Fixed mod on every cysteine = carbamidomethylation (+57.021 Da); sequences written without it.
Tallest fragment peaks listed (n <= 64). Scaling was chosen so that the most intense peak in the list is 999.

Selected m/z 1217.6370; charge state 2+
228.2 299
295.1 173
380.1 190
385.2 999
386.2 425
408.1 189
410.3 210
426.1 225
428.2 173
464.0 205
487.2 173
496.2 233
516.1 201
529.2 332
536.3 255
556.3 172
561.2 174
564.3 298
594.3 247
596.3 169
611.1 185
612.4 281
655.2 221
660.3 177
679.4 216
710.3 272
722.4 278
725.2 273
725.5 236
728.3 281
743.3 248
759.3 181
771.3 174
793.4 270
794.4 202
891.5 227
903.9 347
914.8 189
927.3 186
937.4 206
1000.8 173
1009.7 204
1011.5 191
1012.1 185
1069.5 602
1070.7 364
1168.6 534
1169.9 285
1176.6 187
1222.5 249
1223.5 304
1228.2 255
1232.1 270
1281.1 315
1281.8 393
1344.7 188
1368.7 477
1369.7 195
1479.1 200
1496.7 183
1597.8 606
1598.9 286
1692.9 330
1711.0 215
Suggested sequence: IFM(+15.99)SNDITQSLVNETIQVPIR - 99%
PTMs: oxidation on M3
Elemental formula: C106H176N28O35S
Theoretical neutral mass: 2433.2574 Da
Backbone bonds with an ion: 11 of 20
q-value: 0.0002
Taxon: Trichodesmium erythraeum
Residues whose order the peaks leave open: I1-M3, S4-D6, N13-T15, Q17-V18, P19-R21
Fragment annotation:
228.2 299 none
295.1 173 none
380.1 190 a3
385.2 999 y3
386.2 425 none
408.1 189 b3
410.3 210 none
426.1 225 none
428.2 173 none
464.0 205 none
487.2 173 none
496.2 233 none
516.1 201 none
529.2 332 none
536.3 255 none
556.3 172 none
561.2 174 none
564.3 298 none
594.3 247 y5-H2O
596.3 169 none
611.1 185 none
612.4 281 y5
655.2 221 none
660.3 177 none
679.4 216 none
710.3 272 none
722.4 278 none
725.2 273 y6
725.5 236 none
728.3 281 none
743.3 248 none
759.3 181 none
771.3 174 none
793.4 270 none
794.4 202 none
891.5 227 none
903.9 347 none
914.8 189 none
927.3 186 none
937.4 206 y8-H2O
1000.8 173 none
1009.7 204 none
1011.5 191 none
1012.1 185 none
1069.5 602 y9
1070.7 364 y9 isotope
1168.6 534 y10
1169.9 285 none
1176.6 187 none
1222.5 249 none
1223.5 304 none
1228.2 255 none
1232.1 270 none
1281.1 315 none
1281.8 393 y11
1344.7 188 none
1368.7 477 y12
1369.7 195 y12 isotope
1479.1 200 none
1496.7 183 y13
1597.8 606 y14
1598.9 286 y14 isotope
1692.9 330 none
1711.0 215 y15

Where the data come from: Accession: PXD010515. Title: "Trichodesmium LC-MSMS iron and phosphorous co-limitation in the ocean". The sample material stems from Trichodesmium erythraeum IMS101. Sample details: strain: IMS101. Proteins were subjected to digestion with trypsin. Note that the instrument was Orbitrap Fusion. Fragments were measured at unit resolution, so match them within 0.5 m/z.